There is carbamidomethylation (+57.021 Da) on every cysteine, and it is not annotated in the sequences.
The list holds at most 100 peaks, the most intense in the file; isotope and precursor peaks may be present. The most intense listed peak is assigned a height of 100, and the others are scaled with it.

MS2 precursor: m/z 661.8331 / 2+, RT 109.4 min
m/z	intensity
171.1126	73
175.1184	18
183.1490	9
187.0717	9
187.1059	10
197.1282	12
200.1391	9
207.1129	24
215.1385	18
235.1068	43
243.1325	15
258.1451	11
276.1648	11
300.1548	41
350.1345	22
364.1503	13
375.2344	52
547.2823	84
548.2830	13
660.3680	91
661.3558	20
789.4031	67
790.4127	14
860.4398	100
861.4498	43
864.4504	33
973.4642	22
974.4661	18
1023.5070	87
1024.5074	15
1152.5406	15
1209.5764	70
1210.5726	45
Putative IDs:
* IGEYAELGDVTR | confident
Modified residues: none | Elemental formula: C57H91N15O21 | Calculated monoisotopic mass: 1321.6514 Da | Matched intensity: 79% | Backbone bonds with an ion: 9 of 11 | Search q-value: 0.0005 | Precursor neutral mass: 1321.652 Da | Residues whose order the peaks leave open: E6-L7, G8-D9
Interpreted peaks: 171.1126 b2, 175.1184 y1, 187.0717 int. GE, 207.1129 int. YA-CO, 215.1385 int. EL-CO, 235.1068 int. YA, 243.1325 int. EL, 276.1648 y2, 300.1548 b3, 350.1345 int. GEY, 364.1503 int. EYA, 375.2344 y3, 547.2823 y5, 548.2830 y5 13C, 789.4031 y7, 790.4127 y7 13C, 860.4398 y8, 861.4498 y8 13C, 1023.5070 y9, 1024.5074 y9 13C, 1152.5406 y10, 1209.5764 y11, 1210.5726 y11 13C

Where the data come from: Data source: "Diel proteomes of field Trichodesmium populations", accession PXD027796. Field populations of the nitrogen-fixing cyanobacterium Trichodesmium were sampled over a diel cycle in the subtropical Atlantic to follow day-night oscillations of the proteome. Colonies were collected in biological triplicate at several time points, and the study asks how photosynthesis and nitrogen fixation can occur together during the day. Conditions of this sample: organism: Trichodesmium; material: colonies of mixed morphology; setting: open ocean surface, subtropical Atlantic; extract: SDS protein extract, tryptic digest. Proteins were proteolysed with trypsin. Mass spectrometer used: Q Exactive HF.